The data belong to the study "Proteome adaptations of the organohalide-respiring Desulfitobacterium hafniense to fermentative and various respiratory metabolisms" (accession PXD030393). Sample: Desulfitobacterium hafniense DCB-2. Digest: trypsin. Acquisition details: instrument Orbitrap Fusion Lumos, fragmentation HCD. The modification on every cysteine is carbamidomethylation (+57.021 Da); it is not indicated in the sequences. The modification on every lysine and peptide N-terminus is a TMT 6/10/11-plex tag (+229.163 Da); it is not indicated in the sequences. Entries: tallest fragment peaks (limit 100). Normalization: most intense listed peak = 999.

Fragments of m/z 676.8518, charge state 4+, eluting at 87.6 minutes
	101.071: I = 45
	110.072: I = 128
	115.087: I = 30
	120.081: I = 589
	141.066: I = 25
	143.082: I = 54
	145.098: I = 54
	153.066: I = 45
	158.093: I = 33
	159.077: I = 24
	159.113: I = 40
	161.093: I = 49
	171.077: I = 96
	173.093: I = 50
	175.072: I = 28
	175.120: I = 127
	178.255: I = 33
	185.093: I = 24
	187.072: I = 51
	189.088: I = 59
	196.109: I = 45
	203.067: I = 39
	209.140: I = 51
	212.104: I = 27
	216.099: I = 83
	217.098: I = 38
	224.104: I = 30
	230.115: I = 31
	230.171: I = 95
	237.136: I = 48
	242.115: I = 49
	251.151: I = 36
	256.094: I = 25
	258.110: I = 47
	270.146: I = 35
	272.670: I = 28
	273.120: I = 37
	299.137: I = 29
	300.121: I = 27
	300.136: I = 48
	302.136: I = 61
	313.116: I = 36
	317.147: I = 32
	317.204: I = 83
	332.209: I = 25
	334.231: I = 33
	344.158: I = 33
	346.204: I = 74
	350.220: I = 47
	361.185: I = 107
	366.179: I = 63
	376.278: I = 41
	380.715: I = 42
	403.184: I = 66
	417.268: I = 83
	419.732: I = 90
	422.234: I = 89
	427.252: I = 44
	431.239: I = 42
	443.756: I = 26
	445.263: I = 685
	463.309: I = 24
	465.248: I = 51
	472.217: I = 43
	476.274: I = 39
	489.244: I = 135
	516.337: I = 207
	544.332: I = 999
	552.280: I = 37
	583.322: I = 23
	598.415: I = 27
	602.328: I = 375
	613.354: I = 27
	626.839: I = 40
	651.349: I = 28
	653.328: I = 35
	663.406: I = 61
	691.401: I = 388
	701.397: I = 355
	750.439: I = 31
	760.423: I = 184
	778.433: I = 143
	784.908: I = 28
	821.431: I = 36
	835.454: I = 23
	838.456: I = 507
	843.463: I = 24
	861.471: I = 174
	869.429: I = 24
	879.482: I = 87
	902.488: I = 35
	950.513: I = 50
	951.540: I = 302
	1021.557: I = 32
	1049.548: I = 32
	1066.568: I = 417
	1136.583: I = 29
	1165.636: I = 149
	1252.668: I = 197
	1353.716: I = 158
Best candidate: SQVFSTAADSQTSVDIHVLQGER
Estimated confidence: 0.99
Calculated monoisotopic mass: 2703.3667 Da
Mass error: +4.2 ppm
Explained intensity: 88%
Bond coverage: 20 of 22
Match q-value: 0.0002
Species: Desulfitobacterium hafniense
Labelled peaks:
imm Q 101.07
imm H 110.07
internal-AA-CO 115.09
imm F 120.08
internal-AA 143.08
internal-TA-CO 145.10
y1-NH3 158.09
internal-AD-CO 159.08
internal-ST-CO 161.09
internal-ST-H2O 171.08
internal-TA 173.09
internal-DS-CO 175.07
y1 175.12
internal-AD 187.07
internal-ST 189.09
internal-DS 203.07
internal-HV-CO 209.14
internal-QT-H2O 212.10
internal-SQ 216.10
internal-QT 230.12
whole tag 230.17
internal-HV 237.14
internal-IH 251.15
internal-AAD 258.11
internal-SQT-H2O 299.14
internal-SVD 302.14
internal-SQT 317.15
b1 317.20
y3-NH3 344.16
internal-IHV 350.22
y3 361.19
internal-DIH 366.18
internal-TSVD 403.18
a2 417.27
y7²⁺ 419.73
b2-H2O 427.25
b2 445.26
internal-VDIH 465.25
y4-NH3 472.22
y8²⁺ 476.27
y4 489.24
a3 516.34
b3 544.33
y10²⁺ 583.32
y5 602.33
y11²⁺ 626.84
a4 663.41
b4 691.40
y6 701.40
a5 750.44
b5-H2O 760.42
b5 778.43
y14²⁺ 784.91
y7-NH3 821.43
y7 838.46
b6-H2O 861.47
y16-NH3²⁺ 869.43
b6 879.48
b7 950.51
y8 951.54
b8 1021.56
y9-NH3 1049.55
y9 1066.57
b9 1136.58
y10 1165.64
y11 1252.67
y12 1353.72